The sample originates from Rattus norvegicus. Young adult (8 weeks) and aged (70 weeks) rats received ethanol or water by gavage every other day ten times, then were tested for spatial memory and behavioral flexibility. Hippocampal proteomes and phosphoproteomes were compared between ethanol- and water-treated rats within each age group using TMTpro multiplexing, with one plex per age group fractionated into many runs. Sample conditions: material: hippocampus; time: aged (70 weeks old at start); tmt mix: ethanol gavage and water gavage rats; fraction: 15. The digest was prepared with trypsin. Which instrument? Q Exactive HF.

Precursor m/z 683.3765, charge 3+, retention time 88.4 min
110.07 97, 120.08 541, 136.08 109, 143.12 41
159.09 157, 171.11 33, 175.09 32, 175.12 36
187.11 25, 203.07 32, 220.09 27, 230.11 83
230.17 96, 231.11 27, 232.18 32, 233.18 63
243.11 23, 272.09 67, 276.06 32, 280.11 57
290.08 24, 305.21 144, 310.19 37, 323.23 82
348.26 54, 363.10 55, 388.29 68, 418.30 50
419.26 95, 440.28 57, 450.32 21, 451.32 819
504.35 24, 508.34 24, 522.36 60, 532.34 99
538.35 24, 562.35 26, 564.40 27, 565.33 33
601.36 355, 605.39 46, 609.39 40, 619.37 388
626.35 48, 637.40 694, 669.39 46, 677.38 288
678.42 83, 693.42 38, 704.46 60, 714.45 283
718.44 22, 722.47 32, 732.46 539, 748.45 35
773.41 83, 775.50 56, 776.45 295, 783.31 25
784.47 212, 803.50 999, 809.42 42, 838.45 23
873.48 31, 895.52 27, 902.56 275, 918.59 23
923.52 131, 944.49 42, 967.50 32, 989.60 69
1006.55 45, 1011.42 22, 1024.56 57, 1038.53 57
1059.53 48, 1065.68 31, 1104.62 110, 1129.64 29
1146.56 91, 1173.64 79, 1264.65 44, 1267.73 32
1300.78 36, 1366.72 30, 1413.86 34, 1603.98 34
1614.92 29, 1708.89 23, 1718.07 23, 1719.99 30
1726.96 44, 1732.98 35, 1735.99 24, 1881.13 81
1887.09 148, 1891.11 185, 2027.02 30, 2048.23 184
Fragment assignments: 451.32 = y1; 637.40 = y2; 784.47 = y3; 944.49 = y4; 1059.53 = y5; 1146.56 = y6; 419.26 = b1; 532.34 = b2; 619.37 = b3; 732.46 = b4; 803.50 = b5; 902.56 = b6; 989.60 = b7; 1104.62 = b8; 1264.65 = b9; 601.36 = b3-H2O; 714.45 = b4-H2O; 504.35 = a2; 704.46 = a4; 775.50 = a5; 677.38 = precursor-H2O+++; 1024.56 = precursor++; 143.12 = internal-AV-CO; 171.11 = internal-AV; 187.11 = internal-VS; 203.07 = internal-SD; 276.06 = internal-DC[+57.0215]; 363.10 = internal-SDC[+57.0215]; 120.08 = immonium F; 159.09 = immonium W; 305.21 = whole tag
Peptide: [+304.2071]-NLSLAVSDC[+57.0215]FWK[+304.2071] (confidence 99%)
Modified residues: a TMTpro tag on the N-terminus, carbamidomethylation on C9 and a TMTpro tag on K12
Elemental formula: C81[13C]14H148N18[15N]4O25S
Calculated mass: 2047.1058 Da
Observed mass: 2047.108 Da
Order not shown by the fragments: none